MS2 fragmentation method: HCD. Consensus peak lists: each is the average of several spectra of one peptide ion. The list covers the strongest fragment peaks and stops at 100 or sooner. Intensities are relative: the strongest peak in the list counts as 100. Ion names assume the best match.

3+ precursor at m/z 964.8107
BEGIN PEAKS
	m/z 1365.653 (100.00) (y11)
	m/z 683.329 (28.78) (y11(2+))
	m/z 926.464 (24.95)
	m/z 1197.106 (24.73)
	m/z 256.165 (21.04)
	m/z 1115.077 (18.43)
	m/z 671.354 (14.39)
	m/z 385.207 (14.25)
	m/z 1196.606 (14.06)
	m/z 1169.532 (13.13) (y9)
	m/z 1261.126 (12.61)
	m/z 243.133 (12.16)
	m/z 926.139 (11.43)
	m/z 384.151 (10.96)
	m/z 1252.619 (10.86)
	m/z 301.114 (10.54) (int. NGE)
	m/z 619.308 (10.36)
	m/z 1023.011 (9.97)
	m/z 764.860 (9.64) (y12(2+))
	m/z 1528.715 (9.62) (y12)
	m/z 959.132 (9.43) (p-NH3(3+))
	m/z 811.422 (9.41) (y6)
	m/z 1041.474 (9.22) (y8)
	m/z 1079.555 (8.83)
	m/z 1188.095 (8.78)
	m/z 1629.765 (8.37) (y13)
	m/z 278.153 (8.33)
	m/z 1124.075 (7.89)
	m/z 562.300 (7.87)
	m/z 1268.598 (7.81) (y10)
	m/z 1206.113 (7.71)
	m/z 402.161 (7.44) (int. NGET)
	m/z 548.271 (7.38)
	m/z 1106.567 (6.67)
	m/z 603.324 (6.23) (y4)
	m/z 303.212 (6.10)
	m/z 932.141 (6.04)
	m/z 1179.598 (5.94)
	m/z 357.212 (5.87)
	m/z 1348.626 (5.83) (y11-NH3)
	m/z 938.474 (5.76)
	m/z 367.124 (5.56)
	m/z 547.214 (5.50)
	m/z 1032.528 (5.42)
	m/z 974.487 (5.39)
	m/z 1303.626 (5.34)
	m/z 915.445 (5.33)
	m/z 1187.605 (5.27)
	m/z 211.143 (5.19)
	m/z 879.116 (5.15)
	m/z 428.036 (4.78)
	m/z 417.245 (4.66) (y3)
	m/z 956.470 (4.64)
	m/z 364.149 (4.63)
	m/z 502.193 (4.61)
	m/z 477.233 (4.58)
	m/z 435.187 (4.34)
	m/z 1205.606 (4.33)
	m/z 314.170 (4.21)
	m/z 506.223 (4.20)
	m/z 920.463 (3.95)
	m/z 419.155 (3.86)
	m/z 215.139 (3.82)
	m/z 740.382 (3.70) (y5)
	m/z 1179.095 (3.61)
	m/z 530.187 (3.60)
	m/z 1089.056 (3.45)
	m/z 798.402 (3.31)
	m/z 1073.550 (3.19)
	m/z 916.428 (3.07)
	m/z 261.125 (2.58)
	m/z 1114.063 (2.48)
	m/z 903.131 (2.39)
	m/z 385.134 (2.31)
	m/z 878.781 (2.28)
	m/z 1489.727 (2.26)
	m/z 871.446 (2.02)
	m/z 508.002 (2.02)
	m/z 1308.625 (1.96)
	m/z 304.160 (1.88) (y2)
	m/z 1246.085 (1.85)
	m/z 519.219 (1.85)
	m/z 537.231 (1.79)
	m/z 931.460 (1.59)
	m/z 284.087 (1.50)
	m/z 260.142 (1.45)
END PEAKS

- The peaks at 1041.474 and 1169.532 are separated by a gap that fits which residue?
  The difference is 128.058, which corresponds to glutamine (Q), residue mass 128.059.

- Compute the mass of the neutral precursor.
  Taking the proton mass 1.00728 off the m/z and then multiplying by 3 gives 2891.410 Da.

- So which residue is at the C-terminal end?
  Residue: arginine (R).

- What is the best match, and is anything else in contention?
  1. IAFYRGVRNGETYPVQDDAHWLER, 0.99

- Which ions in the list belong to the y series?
  y2, y3, y4, y5, y6, y8, y9, y10, y11, y12 and y13.

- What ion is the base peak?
  That's y11 at m/z 1365.653, in other words the last 11 residues (PVQDDAHWLER), charge 1+.